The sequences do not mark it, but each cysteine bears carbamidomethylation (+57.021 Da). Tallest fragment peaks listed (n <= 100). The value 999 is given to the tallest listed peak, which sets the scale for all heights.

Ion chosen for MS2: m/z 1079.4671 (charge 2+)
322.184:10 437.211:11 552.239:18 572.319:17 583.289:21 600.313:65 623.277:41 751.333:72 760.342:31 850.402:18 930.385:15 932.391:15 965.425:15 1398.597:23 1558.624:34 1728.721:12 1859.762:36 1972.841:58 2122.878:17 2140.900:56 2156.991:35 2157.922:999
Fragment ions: [(322.184, "y2"), (437.211, "y3"), (552.239, "y4"), (572.319, "a6"), (583.289, "b6-NH3"), (600.313, "b6"), (623.277, "y5"), (751.333, "y6"), (760.342, "b7"), (850.402, "y7"), (930.385, "y16^2"), (932.391, "b9"), (965.425, "y8"), (1398.597, "y12"), (1558.624, "y13"), (1728.721, "y15"), (1859.762, "y16"), (1972.841, "y17"), (2157.922, "parent")]
Match: GQLMGICGDFNDVQADDFR (99%)
Modified residues: only the fixed ones
Formula: C90H136N26O32S2
Precursor mass error: -2.7 ppm
Backbone bonds with an ion: 13 of 18
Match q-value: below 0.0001
Order not fixed by the main ion series: G1-Q2, G5-I6, G8-D9, F10-N11, F18-R19

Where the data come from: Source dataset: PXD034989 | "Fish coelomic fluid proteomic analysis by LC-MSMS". Protease: trypsin. The instrument was timsTOF Pro.